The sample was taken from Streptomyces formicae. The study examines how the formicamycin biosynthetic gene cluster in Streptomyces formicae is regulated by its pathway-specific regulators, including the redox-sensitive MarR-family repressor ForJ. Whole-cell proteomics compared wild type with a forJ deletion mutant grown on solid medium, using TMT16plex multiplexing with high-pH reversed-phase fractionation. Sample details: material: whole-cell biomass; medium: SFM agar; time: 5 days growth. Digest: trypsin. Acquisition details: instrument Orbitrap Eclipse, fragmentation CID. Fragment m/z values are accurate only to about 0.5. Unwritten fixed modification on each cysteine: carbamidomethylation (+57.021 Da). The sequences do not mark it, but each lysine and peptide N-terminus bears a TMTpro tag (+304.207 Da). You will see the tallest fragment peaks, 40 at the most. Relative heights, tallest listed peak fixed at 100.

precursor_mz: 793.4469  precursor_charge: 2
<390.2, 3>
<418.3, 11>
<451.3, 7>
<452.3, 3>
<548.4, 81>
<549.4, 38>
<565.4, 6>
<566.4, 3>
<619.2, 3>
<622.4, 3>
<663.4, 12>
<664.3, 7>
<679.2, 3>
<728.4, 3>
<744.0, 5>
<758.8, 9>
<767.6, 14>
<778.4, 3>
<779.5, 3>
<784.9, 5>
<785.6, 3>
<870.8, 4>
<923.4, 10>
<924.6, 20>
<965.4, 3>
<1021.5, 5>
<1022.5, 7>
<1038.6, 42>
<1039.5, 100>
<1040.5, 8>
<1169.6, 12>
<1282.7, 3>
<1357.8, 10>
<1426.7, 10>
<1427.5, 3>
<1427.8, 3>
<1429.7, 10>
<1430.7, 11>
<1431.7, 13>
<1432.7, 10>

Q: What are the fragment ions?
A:
- b1, 418.3
- y1, 451.3
- y2, 548.4
- y2 iso1, 549.4
- b2, 565.4
- b3, 622.4
- y3, 663.4
- y4, 778.4
- b5, 923.4
- y6, 1021.5
- b6, 1038.6

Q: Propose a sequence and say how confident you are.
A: LFGWDDPK
Posterior probability: 99%